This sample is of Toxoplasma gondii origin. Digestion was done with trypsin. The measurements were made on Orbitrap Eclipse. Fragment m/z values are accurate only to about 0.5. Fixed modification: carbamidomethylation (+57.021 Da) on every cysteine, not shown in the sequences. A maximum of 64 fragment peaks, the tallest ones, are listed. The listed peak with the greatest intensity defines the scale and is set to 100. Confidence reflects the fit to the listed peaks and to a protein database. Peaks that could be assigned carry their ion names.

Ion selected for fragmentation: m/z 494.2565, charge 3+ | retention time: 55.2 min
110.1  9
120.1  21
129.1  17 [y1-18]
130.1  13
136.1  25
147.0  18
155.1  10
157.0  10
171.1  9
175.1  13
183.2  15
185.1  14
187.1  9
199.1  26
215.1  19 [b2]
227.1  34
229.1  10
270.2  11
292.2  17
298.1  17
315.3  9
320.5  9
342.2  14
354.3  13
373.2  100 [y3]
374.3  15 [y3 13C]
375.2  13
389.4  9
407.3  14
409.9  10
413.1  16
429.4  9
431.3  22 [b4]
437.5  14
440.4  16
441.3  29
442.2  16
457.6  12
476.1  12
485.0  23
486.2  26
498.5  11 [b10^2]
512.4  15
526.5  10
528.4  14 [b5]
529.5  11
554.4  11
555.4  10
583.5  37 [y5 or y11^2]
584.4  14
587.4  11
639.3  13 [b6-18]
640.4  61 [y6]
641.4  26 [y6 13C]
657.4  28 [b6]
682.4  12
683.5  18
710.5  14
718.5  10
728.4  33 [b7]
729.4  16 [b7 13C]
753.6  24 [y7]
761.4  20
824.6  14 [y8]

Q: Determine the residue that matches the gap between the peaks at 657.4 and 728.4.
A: The gap is 71.0, which matches alanine (A), residue mass 71.0.

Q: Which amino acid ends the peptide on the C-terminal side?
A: Lysine, K.

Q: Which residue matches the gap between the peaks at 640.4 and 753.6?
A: Taking the difference yields 113.2, in agreement with leucine or isoleucine (L/I), residue mass 113.1.

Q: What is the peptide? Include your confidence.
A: VDTDPEALGPLPEK
Confidence: very high, 99%
Other candidates: none